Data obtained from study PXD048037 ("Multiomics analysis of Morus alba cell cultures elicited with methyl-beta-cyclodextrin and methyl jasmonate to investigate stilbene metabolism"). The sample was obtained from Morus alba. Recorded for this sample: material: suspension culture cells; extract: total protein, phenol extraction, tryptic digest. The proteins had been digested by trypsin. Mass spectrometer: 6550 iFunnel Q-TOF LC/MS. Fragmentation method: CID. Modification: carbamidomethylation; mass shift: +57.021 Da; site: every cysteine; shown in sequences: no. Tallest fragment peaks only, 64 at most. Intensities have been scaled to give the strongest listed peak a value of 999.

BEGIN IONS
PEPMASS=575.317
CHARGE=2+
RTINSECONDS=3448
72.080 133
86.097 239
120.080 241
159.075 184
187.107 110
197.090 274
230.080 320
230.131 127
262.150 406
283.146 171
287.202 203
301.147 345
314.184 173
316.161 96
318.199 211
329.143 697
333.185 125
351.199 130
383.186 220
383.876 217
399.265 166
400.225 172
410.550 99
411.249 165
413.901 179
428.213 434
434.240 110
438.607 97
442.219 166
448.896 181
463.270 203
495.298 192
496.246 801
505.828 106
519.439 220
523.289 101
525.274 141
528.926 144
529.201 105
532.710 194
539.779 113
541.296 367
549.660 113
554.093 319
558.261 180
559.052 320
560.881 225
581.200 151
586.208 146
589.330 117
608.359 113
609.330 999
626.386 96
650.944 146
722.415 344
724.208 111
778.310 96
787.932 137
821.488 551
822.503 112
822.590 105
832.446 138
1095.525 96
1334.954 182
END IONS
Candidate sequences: {"GGDVVLLYASR": 0.99}
Modifications: none
Calculated mass: 1148.6190 Da
Intensity explained: 45%
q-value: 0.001
From protein: Peptidase S9 prolyl oligopeptidase catalytic domain-containing protein (L484_027290, W9QJY9)
Precursor neutral mass: 1148.619 Da
Labelled peaks: 609.330 (y(5)); 496.246 (y(4)); 329.143 (b(4)); 821.488 (y(7)); 428.213 (b(5)); 262.150 (y(2)); 541.296 (b(6)); 301.147 (a(4)); 722.415 (y(6)); 230.080 (b(3)); 86.097 (immonium L/I); 159.075 (internal-AS); 411.249 (y(7)++); 72.080 (immonium V); 333.185 (y(3)); 523.289 (b(6)-H2O); 316.161 (y(3)-NH3)